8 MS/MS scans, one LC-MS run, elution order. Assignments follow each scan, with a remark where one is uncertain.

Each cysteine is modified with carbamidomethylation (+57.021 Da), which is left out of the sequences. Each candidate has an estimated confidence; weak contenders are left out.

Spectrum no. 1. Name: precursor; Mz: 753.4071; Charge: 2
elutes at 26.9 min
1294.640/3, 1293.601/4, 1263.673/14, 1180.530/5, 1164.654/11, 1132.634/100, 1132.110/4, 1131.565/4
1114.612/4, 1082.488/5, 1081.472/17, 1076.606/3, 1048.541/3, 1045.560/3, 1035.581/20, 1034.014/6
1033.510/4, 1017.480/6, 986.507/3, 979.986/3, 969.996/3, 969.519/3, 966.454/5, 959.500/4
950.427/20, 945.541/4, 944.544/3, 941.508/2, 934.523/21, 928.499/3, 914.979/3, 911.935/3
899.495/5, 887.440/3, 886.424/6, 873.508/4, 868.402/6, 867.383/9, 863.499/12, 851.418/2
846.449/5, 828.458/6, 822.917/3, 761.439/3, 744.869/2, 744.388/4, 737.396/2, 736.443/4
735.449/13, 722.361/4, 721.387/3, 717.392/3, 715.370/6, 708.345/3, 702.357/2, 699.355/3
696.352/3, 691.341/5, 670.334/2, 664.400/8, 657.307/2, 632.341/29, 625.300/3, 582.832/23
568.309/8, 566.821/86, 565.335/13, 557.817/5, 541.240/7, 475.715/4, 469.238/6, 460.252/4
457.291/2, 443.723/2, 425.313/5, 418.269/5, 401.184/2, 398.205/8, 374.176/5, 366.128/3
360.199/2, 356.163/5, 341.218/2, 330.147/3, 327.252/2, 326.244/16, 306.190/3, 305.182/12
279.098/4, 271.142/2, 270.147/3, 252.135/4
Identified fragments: 1132.634 [y11]; 566.821 [y11²⁺]; 632.341 [y12²⁺]; 1035.581 [y10]; 1263.673 [y12]; 565.335 [y5]; 863.499 [y8]; 305.182 [y3]; 398.205 [int. PTAQ]; 664.400 [y6]; 568.309 [int. PTAQAV]; 469.238 [int. PTAQA]; 356.163 [b3-H2O]; 557.817 [y11-H2O²⁺]; 374.176 [b3]; 418.269 [y4]; 330.147 [int. MPT]; 625.300 [b6-H2O]; 271.142 [int. AQA]; 401.184 [int. MPTA]
Candidate: EIMPTAQAVFIASK [99%]
Precursor error: +2.5 ppm
Share of listed intensity explained: 49%
Precursor neutral mass: 1504.800 Da
Order taken from the database: E1-I2, T5-A6, Q7-A8, A12-K14
Further peaks fit a co-eluting peptide: LVLVMPESM(ox)SVER, charge 2, m/z 753.39; its peaks: 326.244 [b3]; 425.313 [b4]; 950.427 [y8]; 1081.472 [y9]; 1180.530 [y10]

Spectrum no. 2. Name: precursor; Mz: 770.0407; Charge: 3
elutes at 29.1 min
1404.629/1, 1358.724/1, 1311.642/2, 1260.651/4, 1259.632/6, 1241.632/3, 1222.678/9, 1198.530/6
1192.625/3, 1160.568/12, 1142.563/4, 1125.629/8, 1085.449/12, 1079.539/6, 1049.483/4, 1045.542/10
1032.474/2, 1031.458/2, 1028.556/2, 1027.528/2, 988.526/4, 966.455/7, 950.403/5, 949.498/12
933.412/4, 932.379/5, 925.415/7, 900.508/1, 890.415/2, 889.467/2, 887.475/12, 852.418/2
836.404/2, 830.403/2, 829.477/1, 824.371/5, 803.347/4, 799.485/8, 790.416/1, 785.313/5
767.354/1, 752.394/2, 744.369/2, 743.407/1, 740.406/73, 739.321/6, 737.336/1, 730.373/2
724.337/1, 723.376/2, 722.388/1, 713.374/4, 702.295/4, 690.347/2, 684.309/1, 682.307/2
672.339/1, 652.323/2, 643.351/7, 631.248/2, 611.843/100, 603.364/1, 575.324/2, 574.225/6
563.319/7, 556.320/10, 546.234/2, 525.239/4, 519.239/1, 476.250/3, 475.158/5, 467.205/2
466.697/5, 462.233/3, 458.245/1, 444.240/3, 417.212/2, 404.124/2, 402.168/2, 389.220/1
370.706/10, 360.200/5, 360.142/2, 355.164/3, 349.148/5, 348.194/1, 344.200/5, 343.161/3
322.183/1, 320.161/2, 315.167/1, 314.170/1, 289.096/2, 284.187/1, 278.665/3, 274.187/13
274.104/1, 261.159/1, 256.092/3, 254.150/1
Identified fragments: 740.406 [y7]; 887.475 [y8]; 1160.568 [y11]; 556.320 [y5]; 1045.542 [y10]; 370.706 [y7²⁺]; 643.351 [y6]; 574.225 [b5]; 1259.632 [y12]; 475.158 [b4]; 950.403 [b9]; 932.379 [b9-H2O]; 785.313 [b8-H2O]; 360.200 [y3]; 988.526 [y9]; 803.347 [b8]; 1049.483 [b10]; 702.295 [b7]; 1142.563 [y11-H2O]; 256.092 [int. DGT-H2O]; 444.240 [y8²⁺]; 278.665 [y5²⁺]; 1241.632 [y12-H2O]; 343.161 [int. QDV]; 1031.458 [b10-H2O]; 1027.528 [y10-H2O]; 404.124 [int. CQD]; 631.248 [b6]; 320.161 [int. ATF]; 546.234 [a5]; 723.376 [y7-NH3]; 722.388 [y7-H2O]; 254.150 [int. PVG]; 322.183 [y6²⁺]; 1404.629 [b14-NH3]; 314.170 [int. VVD]; 1358.724 [y13]; 348.194 [int. TFV]; 274.104 [int. DGT]
Candidate: ACQDVGATFVVDGTFPSPVGQR [99%]
Precursor error: +2.1 ppm
Share of listed intensity explained: 43%
Precursor neutral mass: 2307.100 Da
Order taken from the database: A1-D4, P18-V19, G20-R22

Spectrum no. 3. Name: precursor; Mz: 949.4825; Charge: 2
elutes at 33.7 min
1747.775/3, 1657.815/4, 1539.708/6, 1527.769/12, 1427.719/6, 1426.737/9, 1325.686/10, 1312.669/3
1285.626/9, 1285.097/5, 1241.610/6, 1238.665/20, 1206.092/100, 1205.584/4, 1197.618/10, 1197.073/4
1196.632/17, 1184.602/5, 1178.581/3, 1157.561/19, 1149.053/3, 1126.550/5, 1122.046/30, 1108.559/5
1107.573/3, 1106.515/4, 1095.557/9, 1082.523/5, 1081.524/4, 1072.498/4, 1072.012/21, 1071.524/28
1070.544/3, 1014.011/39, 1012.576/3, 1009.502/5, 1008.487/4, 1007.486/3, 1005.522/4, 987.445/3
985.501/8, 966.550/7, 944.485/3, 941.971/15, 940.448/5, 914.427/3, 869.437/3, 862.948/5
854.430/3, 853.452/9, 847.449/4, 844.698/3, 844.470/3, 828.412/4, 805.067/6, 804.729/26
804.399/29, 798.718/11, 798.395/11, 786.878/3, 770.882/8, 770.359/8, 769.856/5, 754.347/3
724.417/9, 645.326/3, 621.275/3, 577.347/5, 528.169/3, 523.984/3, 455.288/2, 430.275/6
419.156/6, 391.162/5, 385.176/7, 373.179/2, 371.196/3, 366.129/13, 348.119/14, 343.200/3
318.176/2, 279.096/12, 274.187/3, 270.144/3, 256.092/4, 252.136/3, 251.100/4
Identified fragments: 1196.632 [y10]; 1527.769 [y13]; 1325.686 [y11]; 1426.737 [y12]; 724.417 [y6]; 853.452 [y7]; 966.550 [y8]; 430.275 [y4]; 577.347 [y5]; 274.187 [y2]; 343.200 [a4]; 371.196 [b4]; 869.437 [y15-H2O²⁺]; 914.427 [b9-H2O]
Candidate: AAVETTETELEFFGVVR [90%]
Precursor error: +1.9 ppm
Share of listed intensity explained: 13%
Precursor neutral mass: 1896.950 Da
Order taken from the database: A1-E4, T8-E9, G14-V15, V16-R17

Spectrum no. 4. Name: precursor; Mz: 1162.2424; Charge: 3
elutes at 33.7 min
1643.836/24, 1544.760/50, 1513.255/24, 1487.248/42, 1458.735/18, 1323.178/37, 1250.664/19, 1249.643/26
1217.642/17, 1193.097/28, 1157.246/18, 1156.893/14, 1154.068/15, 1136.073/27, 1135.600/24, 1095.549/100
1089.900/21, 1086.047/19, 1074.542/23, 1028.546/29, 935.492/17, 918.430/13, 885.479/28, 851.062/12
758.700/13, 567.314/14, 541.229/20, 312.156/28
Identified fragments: 1095.549 [y31³⁺]; 1544.760 [y29²⁺]; 1487.248 [y28²⁺]; 1323.178 [y24²⁺]; 1028.546 [y19²⁺]; 1193.097 [y22²⁺]; 312.156 [int. PVD]; 1249.643 [y23²⁺]; 1135.600 [y21²⁺]; 541.229 [int. PVDGGD]; 1086.047 [y20²⁺]; 1458.735 [y27²⁺]; 1217.642 [y23-CH4SO²⁺]
Candidate: AEPVDGGDVFLDVDGETPGRLPCTM(ox)TLLPGAIR [90%]
Precursor error: +1.1 ppm
Share of listed intensity explained: 61%
Precursor neutral mass: 3483.705 Da
Order taken from the database: A1-E2, P3-V4, G7-V9, G15-R33

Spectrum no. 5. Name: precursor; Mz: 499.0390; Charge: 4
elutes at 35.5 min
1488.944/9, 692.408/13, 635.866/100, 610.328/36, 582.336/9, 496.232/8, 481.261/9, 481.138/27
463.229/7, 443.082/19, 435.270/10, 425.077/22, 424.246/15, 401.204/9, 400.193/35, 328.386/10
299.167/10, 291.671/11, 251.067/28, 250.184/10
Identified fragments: 635.866 [y10²⁺]; 610.328 [b5]; 400.193 [b3]; 424.246 [y10³⁺]; 692.408 [y11²⁺]; 435.270 [y3]; 582.336 [a5]
Candidate: DRQPLIPERPIKDIFR [90%]
Precursor error: +0.0 ppm
Share of listed intensity explained: 55%
Precursor neutral mass: 1992.127 Da
Order taken from the database: D1-Q3, P4-L5, P7-D13, I14-R16

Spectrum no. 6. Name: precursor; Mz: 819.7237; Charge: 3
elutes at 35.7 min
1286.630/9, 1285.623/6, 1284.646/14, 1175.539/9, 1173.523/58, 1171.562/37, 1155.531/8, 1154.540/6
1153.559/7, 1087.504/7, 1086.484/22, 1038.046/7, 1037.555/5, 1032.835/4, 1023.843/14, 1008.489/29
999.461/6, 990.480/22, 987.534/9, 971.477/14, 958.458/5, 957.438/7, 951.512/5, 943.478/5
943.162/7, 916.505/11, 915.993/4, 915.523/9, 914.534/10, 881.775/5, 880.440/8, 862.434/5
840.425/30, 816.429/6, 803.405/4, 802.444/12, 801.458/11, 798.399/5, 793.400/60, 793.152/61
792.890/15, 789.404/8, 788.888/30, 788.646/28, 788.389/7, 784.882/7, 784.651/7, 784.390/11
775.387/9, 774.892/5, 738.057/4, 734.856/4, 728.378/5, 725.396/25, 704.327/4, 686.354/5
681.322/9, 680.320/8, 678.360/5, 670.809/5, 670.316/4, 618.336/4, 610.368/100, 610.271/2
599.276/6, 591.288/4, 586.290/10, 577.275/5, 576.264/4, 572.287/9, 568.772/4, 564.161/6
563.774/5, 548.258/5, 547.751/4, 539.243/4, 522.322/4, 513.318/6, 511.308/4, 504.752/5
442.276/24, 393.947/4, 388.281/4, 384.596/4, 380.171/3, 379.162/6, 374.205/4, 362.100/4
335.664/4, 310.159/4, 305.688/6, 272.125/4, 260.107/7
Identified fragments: 610.368 [y6]; 793.400 [b6]; 1173.523 [y11]; 1171.562 [b9]; 840.425 [y8]; 1008.489 [b8]; 725.396 [y7]; 442.276 [y4]; 1086.484 [y10]; 990.480 [b8-H2O]; 971.477 [y9]; 1284.646 [b10]; 586.290 [b9²⁺]; 775.387 [b6-H2O]; 1286.630 [y12]; 880.440 [b7]; 680.320 [b5]; 1155.531 [y11-H2O]; 1153.559 [b9-H2O]; 1154.540 [b9-NH3]; 513.318 [y5]; 305.688 [y6²⁺]; 379.162 [int. SQY]; 999.461 [b17-H2O²⁺]; 686.354 [b11²⁺]; 862.434 [b7-H2O]; 577.275 [b9-H2O²⁺]; 504.752 [b8²⁺]; 734.856 [b12-H2O²⁺]
Candidate: ELNHWLSQYISDMDDPAPAVR [99%]
Precursor error: +2.5 ppm
Share of listed intensity explained: 53%
Precursor neutral mass: 2456.149 Da
Order taken from the database: E1-W5, P18-R21

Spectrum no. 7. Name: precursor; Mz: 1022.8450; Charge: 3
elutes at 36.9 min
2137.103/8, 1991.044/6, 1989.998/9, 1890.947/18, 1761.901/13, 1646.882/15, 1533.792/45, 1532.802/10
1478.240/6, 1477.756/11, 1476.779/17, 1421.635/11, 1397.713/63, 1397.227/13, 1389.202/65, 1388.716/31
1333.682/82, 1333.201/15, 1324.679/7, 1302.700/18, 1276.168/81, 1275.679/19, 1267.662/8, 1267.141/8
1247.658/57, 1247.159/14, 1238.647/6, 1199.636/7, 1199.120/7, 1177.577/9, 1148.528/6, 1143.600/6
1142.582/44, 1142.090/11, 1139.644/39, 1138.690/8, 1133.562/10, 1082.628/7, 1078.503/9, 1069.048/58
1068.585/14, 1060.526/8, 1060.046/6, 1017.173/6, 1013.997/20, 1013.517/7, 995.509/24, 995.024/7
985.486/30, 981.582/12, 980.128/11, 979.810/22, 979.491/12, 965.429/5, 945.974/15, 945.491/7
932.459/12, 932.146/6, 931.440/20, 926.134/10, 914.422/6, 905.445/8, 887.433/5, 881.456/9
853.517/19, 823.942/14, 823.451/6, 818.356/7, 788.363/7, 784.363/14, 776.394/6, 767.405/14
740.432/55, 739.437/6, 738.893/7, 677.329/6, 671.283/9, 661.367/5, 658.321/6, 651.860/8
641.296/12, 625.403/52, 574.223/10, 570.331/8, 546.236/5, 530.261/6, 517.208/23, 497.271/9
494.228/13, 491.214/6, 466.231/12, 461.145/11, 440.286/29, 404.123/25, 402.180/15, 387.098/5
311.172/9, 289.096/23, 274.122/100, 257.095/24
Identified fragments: 274.122 [b2]; 625.403 [y6]; 1388.716 [y26-NH3²⁺]; 440.286 [y4]; 404.123 [int. CQD]; 517.208 [b4]; 931.440 [b8]; 1275.679 [y24²⁺]; 1333.201 [y25²⁺]; 402.180 [b3]; 1247.159 [y23²⁺]; 784.363 [b7]; 1397.227 [y26²⁺]; 1142.090 [y21²⁺]; 1421.635 [b12]; 461.145 [int. CQDG]; 1133.562 [y21-NH3²⁺]; 574.223 [b5]; 1532.802 [y15]; 671.283 [b6]; 1177.577 [b10]; 1078.503 [b9]; 1267.141 [y24-NH3²⁺]; 1324.679 [y25-NH3²⁺]; 945.491 [y18²⁺]; 995.024 [y19²⁺]; 1060.046 [y20-NH3²⁺]; 491.214 [int. FVED]; 914.422 [b8-NH3]; 1238.647 [y23-NH3²⁺]; 1017.173 [parent-NH3³⁺]; 739.437 [y7]; 823.451 [y16²⁺]; 546.236 [a5]
Candidate: ICQDGPLFFVEDLGSSYGTQINGKPVPK [99%]
Precursor error: -1.2 ppm
Share of listed intensity explained: 31%
Precursor neutral mass: 3065.513 Da
Order taken from the database: I1-C2, E11-D12, G14-I21, G23-K24, P25-K28

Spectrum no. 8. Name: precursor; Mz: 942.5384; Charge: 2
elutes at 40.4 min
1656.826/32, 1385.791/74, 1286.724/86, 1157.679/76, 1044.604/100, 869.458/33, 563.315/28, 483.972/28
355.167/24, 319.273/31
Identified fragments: 1044.604 [y10]; 1286.724 [y12]; 1157.679 [y11]; 1385.791 [y13]
Candidate: LGTNLVELGLLSEVDLAK [60%]; another sequence or form [40%]
Precursor neutral mass: 1883.062 Da

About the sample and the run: This one is from Myxococcus xanthus. The study asks how the diguanylate cyclase DmxA is recruited to the cell division site in Myxococcus xanthus and how its cytokinesis-timed c-di-GMP burst yields phenotypically similar daughter cells. Proximity labelling with miniTurbo-tagged baits (DmxA, FtsK) versus an sfGFP-miniTurbo control was used in cephalexin-treated cells to find divisome partners. Sample conditions: material: cells; treatment: biotin 100 µM and cephalexin 35 µg/ml; time: 4 h; medium: 1% CTT liquid medium; extract: streptavidin enrichment of biotinylated proteins, on-bead tryptic digest. The digestion used trypsin. The mass spectrometer used was Orbitrap Exploris 480, with HCD as the fragmentation method.